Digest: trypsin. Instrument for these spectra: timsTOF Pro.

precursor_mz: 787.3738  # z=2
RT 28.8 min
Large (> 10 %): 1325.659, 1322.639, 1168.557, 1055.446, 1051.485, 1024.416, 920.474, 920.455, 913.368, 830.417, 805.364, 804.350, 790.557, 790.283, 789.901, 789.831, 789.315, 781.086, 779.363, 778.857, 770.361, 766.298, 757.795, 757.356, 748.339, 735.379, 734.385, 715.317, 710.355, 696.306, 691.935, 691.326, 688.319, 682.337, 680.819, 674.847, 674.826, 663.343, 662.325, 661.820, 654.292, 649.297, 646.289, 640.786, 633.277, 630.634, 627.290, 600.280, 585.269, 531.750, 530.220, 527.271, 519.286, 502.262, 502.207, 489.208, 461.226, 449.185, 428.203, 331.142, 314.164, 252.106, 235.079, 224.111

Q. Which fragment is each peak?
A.
224.111  a2
235.079  b2-NH3
252.106  b2
502.262  y4-NH3
519.286  y4
640.786  b11 2+
654.292  b6
661.820  y11 2+
778.857  p-NH3 2+
920.455  y7
1055.446  b9
1168.557  y9
1322.639  y11

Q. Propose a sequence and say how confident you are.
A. NHPGTFWTNPQFK (confident)